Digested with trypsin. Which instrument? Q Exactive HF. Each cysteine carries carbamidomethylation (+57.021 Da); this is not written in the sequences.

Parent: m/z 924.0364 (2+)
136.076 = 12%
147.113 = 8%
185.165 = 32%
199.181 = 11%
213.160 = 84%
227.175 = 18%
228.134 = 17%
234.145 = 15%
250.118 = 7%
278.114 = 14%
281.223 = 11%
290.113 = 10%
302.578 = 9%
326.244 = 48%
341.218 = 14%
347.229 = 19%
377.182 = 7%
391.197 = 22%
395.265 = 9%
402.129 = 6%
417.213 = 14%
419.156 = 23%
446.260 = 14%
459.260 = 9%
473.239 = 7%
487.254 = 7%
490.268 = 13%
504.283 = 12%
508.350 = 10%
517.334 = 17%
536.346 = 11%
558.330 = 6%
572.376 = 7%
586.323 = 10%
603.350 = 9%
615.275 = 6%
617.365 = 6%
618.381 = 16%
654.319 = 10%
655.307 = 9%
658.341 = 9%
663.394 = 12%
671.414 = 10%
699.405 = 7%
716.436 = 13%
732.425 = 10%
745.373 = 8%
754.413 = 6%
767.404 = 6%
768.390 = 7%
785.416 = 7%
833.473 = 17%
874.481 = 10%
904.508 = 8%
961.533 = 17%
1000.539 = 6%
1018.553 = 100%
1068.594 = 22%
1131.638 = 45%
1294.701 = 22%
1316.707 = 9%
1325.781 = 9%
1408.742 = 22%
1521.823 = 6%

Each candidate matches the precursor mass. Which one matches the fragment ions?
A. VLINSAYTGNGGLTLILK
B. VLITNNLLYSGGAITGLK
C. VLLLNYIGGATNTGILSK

Option C.

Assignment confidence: high
Matched peaks:
1018.553  y11
213.160  b2
326.244  b3
1131.638  y12
185.165  a2
1294.701  y13
391.197  internal-LNY
1408.742  y14
347.229  y3
227.175  internal-LL
961.533  y10
833.473  y8
228.134  internal-LN
517.334  y5
618.381  y6
234.145  y2
341.218  internal-LLN
278.114  internal-NY
716.436  b6
136.076  Imm-Y
504.283  internal-LLNY
199.181  internal-LL-CO
536.346  b5-NH3
732.425  y7
147.113  y1
904.508  y9
250.118  internal-NY-CO
699.405  b6-NH3
1000.539  y11-H2O
1521.823  y15